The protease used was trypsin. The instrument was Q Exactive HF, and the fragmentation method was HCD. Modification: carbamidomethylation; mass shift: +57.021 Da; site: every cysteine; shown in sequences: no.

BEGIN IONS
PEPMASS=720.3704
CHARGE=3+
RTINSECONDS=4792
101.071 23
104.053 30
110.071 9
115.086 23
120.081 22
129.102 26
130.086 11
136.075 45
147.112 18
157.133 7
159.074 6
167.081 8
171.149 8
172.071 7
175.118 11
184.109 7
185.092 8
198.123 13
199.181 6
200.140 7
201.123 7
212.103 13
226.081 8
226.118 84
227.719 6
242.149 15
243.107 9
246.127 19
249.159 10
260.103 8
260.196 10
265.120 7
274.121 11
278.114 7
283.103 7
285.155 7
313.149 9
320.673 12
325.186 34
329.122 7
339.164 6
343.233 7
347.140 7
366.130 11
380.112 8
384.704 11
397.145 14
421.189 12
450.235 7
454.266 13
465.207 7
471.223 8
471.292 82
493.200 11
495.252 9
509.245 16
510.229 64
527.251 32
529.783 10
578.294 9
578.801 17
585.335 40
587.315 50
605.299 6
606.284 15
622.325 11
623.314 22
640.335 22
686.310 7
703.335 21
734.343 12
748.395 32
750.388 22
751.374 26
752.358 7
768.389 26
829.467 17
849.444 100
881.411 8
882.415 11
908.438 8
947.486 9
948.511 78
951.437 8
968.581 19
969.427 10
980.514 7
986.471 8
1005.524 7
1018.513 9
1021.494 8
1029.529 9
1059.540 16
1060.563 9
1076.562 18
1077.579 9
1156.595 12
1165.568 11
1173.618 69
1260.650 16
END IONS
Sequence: QNGNLLQMSPQVTYNPNLK
Estimated confidence: 99%
Other possibilities: n/a
Modified residues: none
Molecular formula: C93H151N27O30S
Precursor error: +2.4 ppm
Explained intensity: 73%
Backbone bonds with an ion: 14 of 18
From protein: Sucrase-isomaltase, intestinal (Mgam, A0A571BF69)
Precursor neutral mass: 2158.089 Da
Order not fixed by the main ion series: Q1-N2, G3-L5, P16-N17
Labelled peaks: 147.112 is y1 +K, 260.196 is y2 +L, 471.292 is y4 +PN, 585.335 is y5 +N, 748.395 is y6 +Y, 849.444 is y7 +T, 948.511 is y8 +V, 1076.562 is y9 +Q, 1173.618 is y10 +P, 587.315 is y10 2+, 1260.650 is y11 +S, 243.107 is b2 +QN, 527.251 is b5 +GNL, 640.335 is b6 +L, 768.389 is b7 +Q, 986.471 is b9 +MS, 129.102 is y1-H2O, 130.086 is y1-NH3, 454.266 is y4-NH3, 1059.540 is y9-NH3, 529.783 is y9-H2O 2+, 1156.595 is y10-NH3, 578.801 is y10-NH3 2+, 226.081 is b2-NH3, 283.103 is b3-NH3, 397.145 is b4-NH3, 509.245 is b5-H2O, 510.229 is b5-NH3, 622.325 is b6-H2O, 623.314 is b6-NH3, 750.388 is b7-H2O, 751.374 is b7-NH3, 882.415 is b8-NH3, 101.071 is a1, 167.081 is int. SP-H2O, 172.071 is int. NG, 184.109 is int. NP-CO, 185.092 is int. SP, 198.123 is int. PQ-CO, 201.123 is int. VT, 212.103 is int. NP, 226.118 is int. PQ, 242.149 is int. LQ, 260.103 is int. QM, 278.114 is int. YN, 285.155 is int. GNL, 313.149 is int. SPQ, 325.186 is int. PQV, 703.335 is int. PQVTYN, 104.053 is immonium M, 136.075 is immonium Y